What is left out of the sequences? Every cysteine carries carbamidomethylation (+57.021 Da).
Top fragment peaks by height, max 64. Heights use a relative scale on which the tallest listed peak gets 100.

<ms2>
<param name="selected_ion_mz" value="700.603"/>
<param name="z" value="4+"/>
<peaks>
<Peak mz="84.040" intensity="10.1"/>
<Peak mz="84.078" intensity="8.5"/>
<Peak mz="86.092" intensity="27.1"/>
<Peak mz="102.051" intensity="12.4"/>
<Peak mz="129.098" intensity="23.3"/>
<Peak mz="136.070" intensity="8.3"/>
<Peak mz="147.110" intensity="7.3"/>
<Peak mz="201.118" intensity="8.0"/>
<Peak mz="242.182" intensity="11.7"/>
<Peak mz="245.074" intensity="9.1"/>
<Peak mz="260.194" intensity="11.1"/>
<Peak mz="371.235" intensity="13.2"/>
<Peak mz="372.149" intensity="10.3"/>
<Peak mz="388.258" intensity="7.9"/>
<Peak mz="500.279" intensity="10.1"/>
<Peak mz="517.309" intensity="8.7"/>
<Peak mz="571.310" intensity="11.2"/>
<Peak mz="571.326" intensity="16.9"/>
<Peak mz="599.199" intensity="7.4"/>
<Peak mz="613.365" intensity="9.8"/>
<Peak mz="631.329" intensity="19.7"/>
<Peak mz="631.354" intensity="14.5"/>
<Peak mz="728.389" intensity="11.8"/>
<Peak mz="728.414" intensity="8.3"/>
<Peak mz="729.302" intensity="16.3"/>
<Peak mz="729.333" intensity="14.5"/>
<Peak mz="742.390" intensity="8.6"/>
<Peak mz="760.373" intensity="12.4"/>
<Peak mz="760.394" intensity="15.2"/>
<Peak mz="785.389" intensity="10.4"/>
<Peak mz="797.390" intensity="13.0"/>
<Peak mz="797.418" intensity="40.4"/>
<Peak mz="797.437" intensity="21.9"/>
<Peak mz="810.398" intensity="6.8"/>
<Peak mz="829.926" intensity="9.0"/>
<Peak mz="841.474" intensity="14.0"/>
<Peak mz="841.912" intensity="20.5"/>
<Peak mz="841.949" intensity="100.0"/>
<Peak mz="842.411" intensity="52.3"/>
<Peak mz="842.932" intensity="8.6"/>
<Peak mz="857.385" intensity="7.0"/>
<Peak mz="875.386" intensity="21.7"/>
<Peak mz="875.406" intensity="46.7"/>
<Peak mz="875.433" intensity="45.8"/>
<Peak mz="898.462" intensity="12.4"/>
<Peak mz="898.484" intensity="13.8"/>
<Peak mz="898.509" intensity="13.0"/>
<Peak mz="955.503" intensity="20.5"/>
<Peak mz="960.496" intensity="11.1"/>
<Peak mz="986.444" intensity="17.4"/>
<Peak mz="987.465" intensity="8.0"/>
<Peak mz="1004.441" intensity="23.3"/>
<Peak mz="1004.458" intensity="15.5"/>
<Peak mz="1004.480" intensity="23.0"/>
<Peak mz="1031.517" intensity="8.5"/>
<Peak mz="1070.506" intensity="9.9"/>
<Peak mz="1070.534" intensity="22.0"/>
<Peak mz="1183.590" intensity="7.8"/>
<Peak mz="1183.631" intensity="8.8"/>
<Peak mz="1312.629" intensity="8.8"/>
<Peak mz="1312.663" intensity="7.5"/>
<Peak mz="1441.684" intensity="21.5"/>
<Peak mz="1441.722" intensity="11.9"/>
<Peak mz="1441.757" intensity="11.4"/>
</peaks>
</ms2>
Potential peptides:
* LKEEIDLLNRDLDDIEDENEQLK [confident, 99%]
PTMs: none
Explained intensity: 34%
Backbone bonds with an ion: 15 of 22
Species: Homo sapiens
Marked peaks: 147.110 = y1; 260.194 = y2; 388.258 = y3; 517.309 = y4; 631.329 = y5; 760.373 = y6; 875.406 = y7; 1004.458 = y8; 810.398 = y20^3; 242.182 = b2; 371.235 = b3; 500.279 = b4; 613.365 = b5; 728.389 = b6; 841.474 = b7; 841.949 = b14^2; 898.484 = b15^2; 742.390 = y6-H2O; 857.385 = y7-H2O; 986.444 = y8-H2O

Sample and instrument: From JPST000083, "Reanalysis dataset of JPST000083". Species: Homo sapiens. Sample details: strain: 414C2 induced pluripotent stem cell line; material: cells. enzyme=trypsin. Which instrument? TripleTOF 5600.